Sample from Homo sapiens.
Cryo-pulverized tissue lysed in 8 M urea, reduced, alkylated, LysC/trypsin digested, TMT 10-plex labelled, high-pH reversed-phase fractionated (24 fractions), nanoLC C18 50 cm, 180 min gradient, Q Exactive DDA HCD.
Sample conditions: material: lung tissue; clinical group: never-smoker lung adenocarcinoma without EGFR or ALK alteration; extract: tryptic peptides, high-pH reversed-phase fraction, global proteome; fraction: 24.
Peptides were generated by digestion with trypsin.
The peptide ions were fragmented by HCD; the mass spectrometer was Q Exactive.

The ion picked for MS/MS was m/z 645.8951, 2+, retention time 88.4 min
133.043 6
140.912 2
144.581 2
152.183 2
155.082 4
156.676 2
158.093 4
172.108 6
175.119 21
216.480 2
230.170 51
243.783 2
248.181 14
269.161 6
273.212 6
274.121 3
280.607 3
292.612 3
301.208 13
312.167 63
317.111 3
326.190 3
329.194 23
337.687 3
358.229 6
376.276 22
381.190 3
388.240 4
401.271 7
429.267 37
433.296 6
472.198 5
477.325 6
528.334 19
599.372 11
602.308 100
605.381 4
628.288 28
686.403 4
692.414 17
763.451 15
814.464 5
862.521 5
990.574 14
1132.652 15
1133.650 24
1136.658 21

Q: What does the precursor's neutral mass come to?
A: Computed: 1289.776 Da. Method: (m/z − 1.00728) × 2.

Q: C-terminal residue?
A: Lysine (K)

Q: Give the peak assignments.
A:
tag ion	230.170
a1	273.212
b1	301.208
b2	358.229
y1	376.276
a3	401.271
b3	429.267
y2	477.325
b4	528.334
b5	599.372
y3	605.381
b6	686.403
y4	692.414
y5	763.451
b7	814.464
y6	862.521
y8	990.574

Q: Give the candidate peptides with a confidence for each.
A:
#1 (tmt)-AGAVASQTK(tmt) (very high, 99%)

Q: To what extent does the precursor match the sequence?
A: The m/z should be 645.8927 in theory, so the error is +3.7 ppm.

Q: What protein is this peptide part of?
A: Treacle protein (TCOF1, Q13428), residues 323 to 331.

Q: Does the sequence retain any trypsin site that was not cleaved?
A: Zero missed sites.